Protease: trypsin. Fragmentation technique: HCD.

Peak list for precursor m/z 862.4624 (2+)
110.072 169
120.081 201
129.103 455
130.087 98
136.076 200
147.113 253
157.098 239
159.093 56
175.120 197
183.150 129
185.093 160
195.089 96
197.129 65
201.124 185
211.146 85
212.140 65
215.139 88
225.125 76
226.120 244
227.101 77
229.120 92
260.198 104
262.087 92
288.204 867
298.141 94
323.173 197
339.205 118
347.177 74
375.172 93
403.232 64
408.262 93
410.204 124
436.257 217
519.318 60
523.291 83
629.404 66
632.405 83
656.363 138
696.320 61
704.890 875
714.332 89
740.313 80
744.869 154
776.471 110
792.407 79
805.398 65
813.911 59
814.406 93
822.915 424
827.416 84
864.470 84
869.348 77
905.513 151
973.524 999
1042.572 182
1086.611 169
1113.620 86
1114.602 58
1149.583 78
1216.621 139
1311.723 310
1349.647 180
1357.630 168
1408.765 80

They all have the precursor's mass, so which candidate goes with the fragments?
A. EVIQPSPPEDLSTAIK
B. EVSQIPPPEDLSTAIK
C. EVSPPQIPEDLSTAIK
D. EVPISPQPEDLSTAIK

C. Tally of matched b and y ions: 6 for A, 8 for B, 11 for C and 6 for D.

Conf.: near certain, 99%
Annotated peaks:
129.103 → y1-H2O
130.087 → y1-NH3
147.113 → y1
201.124 → a2
229.120 → b2
260.198 → y2
298.141 → b3-H2O
323.173 → int(PPQ)
339.205 → int(PQI)
410.204 → int(SPPQ)
436.257 → int(PPQI)
519.318 → y5
632.405 → y6
656.363 → y12^2
704.890 → y13^2
973.524 → y9
1086.611 → y10
1311.723 → y12
1408.765 → y13